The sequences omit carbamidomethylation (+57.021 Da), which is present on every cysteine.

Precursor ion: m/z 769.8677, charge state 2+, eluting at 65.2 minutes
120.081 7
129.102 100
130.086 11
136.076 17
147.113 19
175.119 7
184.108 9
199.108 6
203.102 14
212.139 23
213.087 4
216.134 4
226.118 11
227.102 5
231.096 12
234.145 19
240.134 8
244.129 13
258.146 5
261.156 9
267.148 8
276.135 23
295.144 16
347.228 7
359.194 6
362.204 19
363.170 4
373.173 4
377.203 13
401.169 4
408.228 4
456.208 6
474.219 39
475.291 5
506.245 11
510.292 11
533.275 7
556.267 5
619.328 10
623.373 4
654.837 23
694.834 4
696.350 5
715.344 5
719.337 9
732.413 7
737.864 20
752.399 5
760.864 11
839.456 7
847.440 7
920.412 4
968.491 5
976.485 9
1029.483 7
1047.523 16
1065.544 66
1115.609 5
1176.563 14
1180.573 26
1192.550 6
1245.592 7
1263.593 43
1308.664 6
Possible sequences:
1. M[Oxidation]KSEAEDILETEK: 0.99
Modified residues: oxidation on M1 | Molecular formula: C63H107N15O27S | Calculated monoisotopic mass: 1537.7182 Da | Error: +1.7 ppm | Matched intensity: 44% | Bonds covered: 12 of 12 | Protein match: Plasminogen receptor (KT) (Plgrkt, Q9D3P8) | Location: 106-118 | Taxon: Mus musculus | Precursor neutral mass: 1537.721 Da
Marked peaks:
mz,ion
147.113,y1
377.203,y3
506.245,y4
619.328,y5
732.413,y6
847.440,y7
976.485,y8
1047.523,y9
1176.563,y10
696.350,y12²⁺
276.135,b2
363.170,b3
920.412,b8
1263.593,b11
129.102,y1-H2O
130.086,y1-NH3
258.146,y2-H2O
359.194,y3-H2O
1245.592,y11-H2O
212.139,b2-CH4SO
737.864,precursor-CH4SO²⁺
760.864,precursor-H2O²⁺
Likely interfering peptide: TEKDPESELYLSK/2 at m/z 769.88, with b2 231.096, y2 234.145, y3 347.228, b4 474.219, y4 510.292, y5 623.373, y7 839.456, y8 968.491, y9 1065.544, y10 1180.573, y11 1308.664

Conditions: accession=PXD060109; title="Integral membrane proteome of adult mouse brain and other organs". Taxonomy: Mus musculus. Sample details: genotype: wild type; material: spleen; extract: integral membrane fraction (carbonate-extracted); time: adult. For digestion, trypsin was used.